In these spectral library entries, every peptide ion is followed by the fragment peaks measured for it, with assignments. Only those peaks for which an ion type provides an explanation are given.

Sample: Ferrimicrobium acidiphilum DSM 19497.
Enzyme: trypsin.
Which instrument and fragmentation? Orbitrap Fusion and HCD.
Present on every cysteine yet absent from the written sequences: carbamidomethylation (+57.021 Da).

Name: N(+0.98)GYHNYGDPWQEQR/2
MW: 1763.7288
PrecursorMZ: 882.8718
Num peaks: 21
303.178 10 y2
445.182 8 a4
473.179 14 b4
559.229 4 a5
570.197 5 b5-NH3
587.224 20 b5
715.318 18 y11 2+
750.283 11 b6
807.300 8 b7
825.362 8 y13 2+
826.383 4 y6-NH3
843.412 100 y6
873.863 7 p-H2O 2+
874.364 24 p-NH3 2+
905.309 8 b8-NH3
922.332 31 b8
958.441 8 y7
1015.461 24 y8
1160.520 4 y9-H2O
1178.524 31 y9
1292.564 34 y10
Probability: 99%

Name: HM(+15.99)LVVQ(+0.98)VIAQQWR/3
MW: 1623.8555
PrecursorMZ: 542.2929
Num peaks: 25
175.119 5 y1
200.103 4 internal-AQ
285.101 5 b2
298.664 3 b5 2+
344.679 6 y5 2+
361.199 13 y2
363.186 6 b6 2+
401.226 4 y6 2+
412.721 11 b7 2+
469.262 5 b8 2+
489.257 23 y3
497.255 18 b4
596.324 20 b5
600.288 7 y4-NH3
617.317 51 y4
661.371 4 b6-CH4SO
671.322 8 y5-NH3
688.354 100 y5
725.367 78 b6
760.438 7 b7-CH4SO
796.443 6 a7
801.439 46 y6
824.436 73 b7
900.512 9 y7
937.519 10 b8
Probability: 95%